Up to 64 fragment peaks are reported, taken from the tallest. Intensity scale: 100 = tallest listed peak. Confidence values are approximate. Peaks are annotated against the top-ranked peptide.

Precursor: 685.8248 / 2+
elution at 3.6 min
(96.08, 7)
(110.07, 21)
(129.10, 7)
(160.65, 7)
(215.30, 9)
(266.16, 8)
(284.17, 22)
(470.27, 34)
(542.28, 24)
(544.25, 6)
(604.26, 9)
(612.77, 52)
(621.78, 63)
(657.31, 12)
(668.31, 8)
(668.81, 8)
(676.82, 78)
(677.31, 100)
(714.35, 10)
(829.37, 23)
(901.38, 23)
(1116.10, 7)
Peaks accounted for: Imm-H 110.07; y1-H2O 129.10; y2 284.17; y4 470.27; b4 542.28; b10-NH3^2 604.26; b10^2 612.77; b5 657.31; prec-H2O^2 676.82; prec-NH3^2 677.31; y6 714.35; y7 829.37; b7 901.38
Candidates, best first: {"RRNDDEDSVHK": "99%"}
Mods: none | Explained intensity: 77% | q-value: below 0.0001 | Protein: Large ribosomal subunit protein eL31 (100117921, A0A7M7H4W1) | Taxon: Nasonia vitripennis | Observed mass: 1369.635 Da | Order not shown by the fragments: R1-D4, E6-D7, S8-V9

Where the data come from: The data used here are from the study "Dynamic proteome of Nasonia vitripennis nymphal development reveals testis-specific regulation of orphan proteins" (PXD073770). This one is from Nasonia vitripennis. Enzymatic digestion was performed using trypsin. Which instrument? Q Exactive HF.